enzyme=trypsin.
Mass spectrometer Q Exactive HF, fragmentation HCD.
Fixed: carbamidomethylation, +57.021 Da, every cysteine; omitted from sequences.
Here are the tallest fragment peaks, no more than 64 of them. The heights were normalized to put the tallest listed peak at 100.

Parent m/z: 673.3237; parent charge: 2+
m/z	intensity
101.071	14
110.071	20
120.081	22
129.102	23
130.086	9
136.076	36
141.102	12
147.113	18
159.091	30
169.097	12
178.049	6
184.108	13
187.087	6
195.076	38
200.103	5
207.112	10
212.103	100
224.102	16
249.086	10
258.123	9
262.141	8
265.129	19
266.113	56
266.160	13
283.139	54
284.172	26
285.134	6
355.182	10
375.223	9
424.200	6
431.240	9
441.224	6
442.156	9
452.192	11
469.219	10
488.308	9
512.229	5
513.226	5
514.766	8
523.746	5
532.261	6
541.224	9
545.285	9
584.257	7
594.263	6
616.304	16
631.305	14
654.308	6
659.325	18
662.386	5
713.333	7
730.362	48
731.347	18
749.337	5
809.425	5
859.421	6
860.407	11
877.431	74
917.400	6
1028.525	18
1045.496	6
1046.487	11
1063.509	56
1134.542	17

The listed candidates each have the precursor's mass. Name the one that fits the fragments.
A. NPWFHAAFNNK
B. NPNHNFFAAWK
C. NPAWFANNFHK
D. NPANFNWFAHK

C = NPAWFANNFHK. Matched fragment ions of the b and y series: 4 for A, 4 for B, 14 for C and 8 for D.

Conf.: 0.99
Ion assignments: 212.103 -> b2, 877.431 -> y7, 1063.509 -> y8, 266.113 -> b3-NH3, 283.139 -> b3, 730.362 -> y6, 195.076 -> b2-NH3, 159.091 -> imm. W, 284.172 -> y2, 129.102 -> y1-H2O, 120.081 -> imm. F, 110.071 -> imm. H, 265.129 -> b3-H2O, 659.325 -> y5, 147.113 -> y1, 1134.542 -> y9, 616.304 -> y10^2+, 184.108 -> a2, 266.160 -> y2-H2O, 169.097 -> PA internal, 141.102 -> PA-CO internal, 452.192 -> b4-NH3, 1046.487 -> y8-NH3, 860.407 -> y7-NH3, 469.219 -> b4, 130.086 -> y1-NH3, 258.123 -> AW internal, 431.240 -> y3, 545.285 -> y4, 713.333 -> y6-NH3, 441.224 -> a4, 285.134 -> FH internal, 532.261 -> y8^2+, 523.746 -> y8-NH3^2+